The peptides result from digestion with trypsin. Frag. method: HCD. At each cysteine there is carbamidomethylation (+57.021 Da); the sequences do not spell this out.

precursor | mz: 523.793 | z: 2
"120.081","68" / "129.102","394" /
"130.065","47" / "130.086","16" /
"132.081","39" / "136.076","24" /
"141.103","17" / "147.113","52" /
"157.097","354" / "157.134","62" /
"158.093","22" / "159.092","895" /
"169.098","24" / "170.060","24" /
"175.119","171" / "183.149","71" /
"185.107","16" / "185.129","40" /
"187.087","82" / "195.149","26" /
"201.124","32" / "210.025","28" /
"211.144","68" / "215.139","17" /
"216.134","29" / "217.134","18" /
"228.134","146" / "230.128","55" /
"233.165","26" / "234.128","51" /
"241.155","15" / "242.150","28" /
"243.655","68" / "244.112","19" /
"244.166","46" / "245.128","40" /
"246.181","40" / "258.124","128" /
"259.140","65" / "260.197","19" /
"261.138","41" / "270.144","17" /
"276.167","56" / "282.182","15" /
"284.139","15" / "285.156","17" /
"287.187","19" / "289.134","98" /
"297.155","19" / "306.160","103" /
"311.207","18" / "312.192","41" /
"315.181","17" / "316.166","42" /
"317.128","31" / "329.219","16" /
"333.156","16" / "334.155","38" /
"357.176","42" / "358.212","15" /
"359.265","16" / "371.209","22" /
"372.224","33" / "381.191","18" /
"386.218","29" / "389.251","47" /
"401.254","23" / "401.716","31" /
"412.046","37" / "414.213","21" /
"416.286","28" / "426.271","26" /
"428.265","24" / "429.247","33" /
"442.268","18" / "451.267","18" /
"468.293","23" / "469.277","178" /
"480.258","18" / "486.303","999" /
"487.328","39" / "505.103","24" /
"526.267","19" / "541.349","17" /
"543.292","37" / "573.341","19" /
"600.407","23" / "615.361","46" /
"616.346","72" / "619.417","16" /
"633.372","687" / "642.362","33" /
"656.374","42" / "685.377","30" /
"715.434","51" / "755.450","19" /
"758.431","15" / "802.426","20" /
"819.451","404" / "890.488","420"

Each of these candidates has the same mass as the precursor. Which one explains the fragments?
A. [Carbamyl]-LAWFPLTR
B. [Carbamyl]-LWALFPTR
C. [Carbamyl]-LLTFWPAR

Candidate A.

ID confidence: 0.99
Assigned peaks:
- 486.303: y4
- 159.092: imm W
- 633.372: y5
- 890.488: y7
- 819.451: y6
- 129.102: a1
- 157.097: b1
- 469.277: y4-NH3
- 175.119: y1
- 228.134: b2
- 258.124: int AW
- 306.160: int WF-CO
- 616.346: y5-NH3
- 183.149: int PL-CO
- 243.655: y4++
- 211.144: int PL
- 120.081: imm F
- 259.140: y2-NH3
- 276.167: y2
- 230.128: int AW-CO
- 389.251: y3
- 615.361: y5-H2O
- 312.192: int PLT
- 245.128: int FP
- 334.155: int WF
- 372.224: y3-NH3
- 401.716: y6-NH3++
- 386.218: a3
- 468.293: y4-H2O
- 158.093: y1-NH3
- 414.213: b3
- 802.426: y6-NH3
- 217.134: int FP-CO
- 215.139: int LT
- 358.212: int FPL